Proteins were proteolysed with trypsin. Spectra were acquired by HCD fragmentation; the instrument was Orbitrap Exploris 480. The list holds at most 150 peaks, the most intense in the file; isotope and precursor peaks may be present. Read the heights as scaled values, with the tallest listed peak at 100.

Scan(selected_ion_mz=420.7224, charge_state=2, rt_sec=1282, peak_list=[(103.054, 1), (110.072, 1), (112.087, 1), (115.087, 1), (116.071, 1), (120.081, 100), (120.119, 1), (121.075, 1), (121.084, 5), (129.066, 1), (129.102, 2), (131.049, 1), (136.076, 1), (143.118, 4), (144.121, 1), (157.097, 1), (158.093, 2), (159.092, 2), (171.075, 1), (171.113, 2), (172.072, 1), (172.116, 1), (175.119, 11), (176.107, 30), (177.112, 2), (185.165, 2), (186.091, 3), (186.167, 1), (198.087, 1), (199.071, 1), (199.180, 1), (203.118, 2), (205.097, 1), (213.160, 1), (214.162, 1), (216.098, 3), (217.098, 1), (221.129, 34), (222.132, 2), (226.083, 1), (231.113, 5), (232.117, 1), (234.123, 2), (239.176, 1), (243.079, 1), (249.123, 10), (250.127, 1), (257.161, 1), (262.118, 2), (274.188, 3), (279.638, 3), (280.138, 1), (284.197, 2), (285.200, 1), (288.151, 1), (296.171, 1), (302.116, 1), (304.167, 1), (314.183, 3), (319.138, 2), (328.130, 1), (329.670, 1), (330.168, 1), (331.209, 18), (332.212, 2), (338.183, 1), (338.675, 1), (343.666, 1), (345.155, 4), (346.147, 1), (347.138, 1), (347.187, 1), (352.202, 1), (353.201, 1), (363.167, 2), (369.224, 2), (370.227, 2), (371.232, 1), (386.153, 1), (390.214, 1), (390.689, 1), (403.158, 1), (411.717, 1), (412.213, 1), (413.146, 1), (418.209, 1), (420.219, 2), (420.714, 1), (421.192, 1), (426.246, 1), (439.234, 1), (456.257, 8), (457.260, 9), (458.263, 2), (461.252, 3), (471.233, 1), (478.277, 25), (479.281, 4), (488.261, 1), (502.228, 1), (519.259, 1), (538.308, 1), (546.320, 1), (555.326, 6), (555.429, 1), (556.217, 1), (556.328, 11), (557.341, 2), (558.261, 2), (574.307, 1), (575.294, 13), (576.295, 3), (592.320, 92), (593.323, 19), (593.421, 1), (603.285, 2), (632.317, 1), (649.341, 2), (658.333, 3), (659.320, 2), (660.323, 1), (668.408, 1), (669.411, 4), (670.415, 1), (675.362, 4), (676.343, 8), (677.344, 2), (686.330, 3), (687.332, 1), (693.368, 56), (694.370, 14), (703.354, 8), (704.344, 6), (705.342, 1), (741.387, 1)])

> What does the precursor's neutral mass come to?
In daltons, 839.430, from (m/z − 1.00728) × 2.

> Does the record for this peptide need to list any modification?
None to report.

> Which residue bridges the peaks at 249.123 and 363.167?
They sit 114.044 apart, and that matches asparagine (N) (residue mass 114.043).

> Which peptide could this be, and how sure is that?
FTNFGVR
Confidence: 99%
Competing matches: none found

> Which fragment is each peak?
112.09 R-NH3 immonium; 120.08 F immonium; 121.08 F immonium iso1; 129.10 int. GV-CO; 157.10 int. GV; 158.09 y1-NH3; 175.12 y1; 198.09 int. TN-H2O; 205.10 int. FG; 216.10 int. TN; 221.13 a2; 222.13 a2 iso1; 231.11 b2-H2O; 232.12 b2-H2O iso1; 234.12 int. NF-CO; 249.12 b2; 250.13 b2 iso1; 257.16 y2-NH3; 262.12 int. NF; 274.19 y2; 288.15 y5-NH3²⁺; 304.17 int. FGV; 314.18 y3-NH3; 319.14 int. NFG; 331.21 y3; 332.21 y3 iso1; 338.18 y6-H2O²⁺; 338.68 y6-NH3²⁺; 345.16 b3-H2O; 347.19 y6²⁺; 363.17 b3; 411.72 prec-H2O²⁺; 412.21 prec-NH3²⁺; 418.21 int. NFGV; 461.25 y4-NH3; 478.28 y4; 479.28 y4 iso1; 575.29 y5-NH3; 576.30 y5-NH3 iso1; 592.32 y5; 593.32 y5 iso1; 675.36 y6-H2O; 676.34 y6-NH3; 677.34 y6-NH3 iso1; 693.37 y6; 694.37 y6 iso1
Probably mixed in: GLIVSPPR (2+, m/z 419.76): 171.11 b2; 284.20 b3; 369.22 y3; 456.26 y4; 555.33 y5; 668.41 y6